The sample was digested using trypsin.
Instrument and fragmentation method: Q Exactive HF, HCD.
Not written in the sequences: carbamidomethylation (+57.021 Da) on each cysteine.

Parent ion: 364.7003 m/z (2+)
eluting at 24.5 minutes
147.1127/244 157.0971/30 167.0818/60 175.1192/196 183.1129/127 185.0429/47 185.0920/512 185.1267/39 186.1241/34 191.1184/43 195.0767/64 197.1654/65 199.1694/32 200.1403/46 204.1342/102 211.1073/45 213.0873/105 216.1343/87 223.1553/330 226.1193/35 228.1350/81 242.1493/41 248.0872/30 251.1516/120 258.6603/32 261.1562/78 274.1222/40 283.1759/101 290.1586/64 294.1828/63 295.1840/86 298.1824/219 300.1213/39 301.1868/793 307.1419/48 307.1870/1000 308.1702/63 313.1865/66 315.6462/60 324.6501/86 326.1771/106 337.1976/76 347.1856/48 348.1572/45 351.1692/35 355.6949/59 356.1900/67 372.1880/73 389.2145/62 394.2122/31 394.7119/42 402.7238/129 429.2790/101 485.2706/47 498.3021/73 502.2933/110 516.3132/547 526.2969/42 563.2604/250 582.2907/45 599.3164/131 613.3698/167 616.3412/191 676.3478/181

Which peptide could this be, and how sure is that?
SPDKPGK
Conf.: highly likely, 85%
Other contenders: none close

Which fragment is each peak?
147.1127  y1
157.0971  a2
167.0818  b2-H2O
185.0920  b2
186.1241  y2-H2O
204.1342  y2
283.1759  y3-H2O
300.1213  b3
301.1868  y3
355.6949  parent-H2O^2
356.1900  parent-NH3^2
429.2790  y4
526.2969  y5-H2O
582.2907  b6

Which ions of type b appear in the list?
b2, b3 and b6.

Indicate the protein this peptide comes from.
Hepatocyte nuclear factor 3-alpha (Foxa1, P35582), residues 234 to 240; it is shared, with other genes numbering 2.

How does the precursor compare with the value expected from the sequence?
That is an error of -0.6 ppm, since the calculated m/z is 364.7005.